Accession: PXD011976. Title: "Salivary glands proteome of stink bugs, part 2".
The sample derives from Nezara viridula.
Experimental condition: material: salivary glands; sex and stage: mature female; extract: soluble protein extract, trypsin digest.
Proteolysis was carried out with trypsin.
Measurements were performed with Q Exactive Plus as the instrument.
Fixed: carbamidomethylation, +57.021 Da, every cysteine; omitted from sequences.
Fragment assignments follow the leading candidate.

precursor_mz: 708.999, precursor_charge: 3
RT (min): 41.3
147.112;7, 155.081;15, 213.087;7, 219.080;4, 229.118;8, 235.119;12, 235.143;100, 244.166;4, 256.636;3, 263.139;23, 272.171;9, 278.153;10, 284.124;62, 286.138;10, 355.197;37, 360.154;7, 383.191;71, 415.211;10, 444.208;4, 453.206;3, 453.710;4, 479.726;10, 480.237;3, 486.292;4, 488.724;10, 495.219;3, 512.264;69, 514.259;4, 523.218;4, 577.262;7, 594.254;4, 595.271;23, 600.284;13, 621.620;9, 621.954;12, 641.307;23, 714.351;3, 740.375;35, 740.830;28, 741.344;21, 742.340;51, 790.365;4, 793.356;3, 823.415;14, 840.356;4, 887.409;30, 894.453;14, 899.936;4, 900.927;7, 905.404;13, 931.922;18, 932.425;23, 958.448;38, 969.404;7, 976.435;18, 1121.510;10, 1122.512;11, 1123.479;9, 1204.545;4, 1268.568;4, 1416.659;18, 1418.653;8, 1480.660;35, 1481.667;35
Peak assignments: 147.112 -> y1, 278.153 -> y2, 415.211 -> y3, 512.264 -> y4, 256.636 -> y4^2, 641.307 -> y5, 740.375 -> y6, 887.409 -> y7, 444.208 -> y7^2, 958.448 -> y8, 479.726 -> y8^2, 1121.510 -> y9, 1268.568 -> y10, 1480.660 -> y12, 740.830 -> y12^2, 790.365 -> y13^2, 931.922 -> y16^2, 621.620 -> y16^3, 263.139 -> b2, 823.415 -> y7-CH4SO, 894.453 -> y8-CH4SO, 1416.659 -> y12-CH4SO, 235.143 -> a2, 155.081 -> internal-PG, 213.087 -> internal-PD, 219.080 -> internal-AM(+15.99), 229.118 -> internal-EV, 235.119 -> internal-PH, 284.124 -> internal-PGE, 286.138 -> internal-GEV, 360.154 -> internal-PDF, 383.191 -> internal-VPGE, 523.218 -> internal-PDFY, 594.254 -> internal-PDFYA, 595.271 -> internal-PGEVPD, 621.954 -> y16^3+i, 932.425 -> y16^2+i, 1122.512 -> y9+i, 1481.667 -> y12+i
Ranking:
#1 YVPGEVPDFYAM(+15.99)VEPHMK 0.99
Modifications: oxidation on M12 | Molecular formula: C98H141N21O28S2 | Monoisotopic mass: 2123.9696 Da | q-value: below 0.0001 | Precursor neutral mass: 2123.975 Da | Stretches of unproven order: Y1-V2, P3-E5, P7-D8